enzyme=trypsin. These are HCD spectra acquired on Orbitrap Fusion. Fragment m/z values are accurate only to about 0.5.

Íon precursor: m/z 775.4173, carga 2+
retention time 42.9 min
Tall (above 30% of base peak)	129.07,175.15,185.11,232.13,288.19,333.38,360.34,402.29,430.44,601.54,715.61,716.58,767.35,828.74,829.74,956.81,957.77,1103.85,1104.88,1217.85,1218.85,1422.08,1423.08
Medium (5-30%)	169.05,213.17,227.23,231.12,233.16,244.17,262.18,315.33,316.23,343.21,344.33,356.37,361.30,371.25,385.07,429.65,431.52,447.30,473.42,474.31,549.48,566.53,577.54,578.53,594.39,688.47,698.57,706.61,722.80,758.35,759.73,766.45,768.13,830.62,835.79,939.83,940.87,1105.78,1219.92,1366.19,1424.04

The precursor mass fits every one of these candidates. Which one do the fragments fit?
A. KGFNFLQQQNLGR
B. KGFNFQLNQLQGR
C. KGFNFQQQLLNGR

Option: B; peptide: KGFNFQLNQLQGR. How many b and y ions match? 12 for A, 17 for B and 13 for C.

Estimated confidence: 99%
Ions assigned: 175.15 (y(1)) | 232.13 (y(2)) | 315.33 (b(3)-H2O) | 333.38 (b(3)) | 360.34 (y(3)) | 361.30 (y(3) iso1) | 430.44 (b(4)-NH3) | 431.52 (b(4)-NH3 iso1) | 447.30 (b(4)) | 473.42 (y(4)) | 566.53 (a(5)) | 577.54 (b(5)-NH3) | 594.39 (b(5)) | 601.54 (y(5)) | 698.57 (y(6)-NH3) | 715.61 (y(6)) | 716.58 (y(6) iso1) | 722.80 (b(6)) | 766.45 (prec-H2O^2) | 828.74 (y(7)) | 829.74 (y(7) iso1) | 835.79 (b(7)) | 956.81 (y(8)) | 957.77 (y(8) iso1) | 1103.85 (y(9)) | 1104.88 (y(9) iso1) | 1217.85 (y(10)) | 1218.85 (y(10) iso1) | 1422.08 (y(12))